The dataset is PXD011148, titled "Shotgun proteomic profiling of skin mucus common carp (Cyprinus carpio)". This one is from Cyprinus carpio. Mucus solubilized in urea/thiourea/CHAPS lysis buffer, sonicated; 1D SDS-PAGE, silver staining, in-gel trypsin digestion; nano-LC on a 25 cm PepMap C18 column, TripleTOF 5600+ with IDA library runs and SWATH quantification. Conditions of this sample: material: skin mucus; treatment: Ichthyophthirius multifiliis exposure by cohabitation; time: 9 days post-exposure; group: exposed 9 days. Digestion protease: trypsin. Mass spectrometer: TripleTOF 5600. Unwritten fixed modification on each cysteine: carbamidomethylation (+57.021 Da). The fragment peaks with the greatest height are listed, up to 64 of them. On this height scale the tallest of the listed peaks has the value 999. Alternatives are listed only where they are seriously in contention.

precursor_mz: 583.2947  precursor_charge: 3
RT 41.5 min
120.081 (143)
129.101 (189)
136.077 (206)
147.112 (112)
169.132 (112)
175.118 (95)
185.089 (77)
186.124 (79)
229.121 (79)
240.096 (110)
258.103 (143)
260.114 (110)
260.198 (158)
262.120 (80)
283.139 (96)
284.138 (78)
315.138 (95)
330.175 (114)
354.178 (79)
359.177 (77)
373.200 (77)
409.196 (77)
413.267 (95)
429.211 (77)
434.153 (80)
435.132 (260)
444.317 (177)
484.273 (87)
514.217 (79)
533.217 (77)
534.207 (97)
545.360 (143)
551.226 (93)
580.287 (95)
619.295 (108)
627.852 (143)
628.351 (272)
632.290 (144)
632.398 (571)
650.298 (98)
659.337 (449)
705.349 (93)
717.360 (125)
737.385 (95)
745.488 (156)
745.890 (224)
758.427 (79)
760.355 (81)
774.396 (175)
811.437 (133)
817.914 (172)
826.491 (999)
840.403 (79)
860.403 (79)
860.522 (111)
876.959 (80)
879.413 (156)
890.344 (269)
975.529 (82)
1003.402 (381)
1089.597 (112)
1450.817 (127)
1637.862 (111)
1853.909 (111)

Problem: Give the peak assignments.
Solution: 632.398 y6, 1003.402 b10, 745.890 y14²⁺, 129.101 y1-H2O, 444.317 y4, 774.396 y15²⁺, 817.914 y16²⁺, 260.198 y2, 745.488 y7, 545.360 y5, 330.175 int(SKN), 1089.597 y10, 147.112 y1, 860.522 y8, 240.096 b3-H2O, 737.385 y14-NH3²⁺, 975.529 y9

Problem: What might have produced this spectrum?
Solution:
1) (ac)-ASGGESKNDDLSTAILK 0.99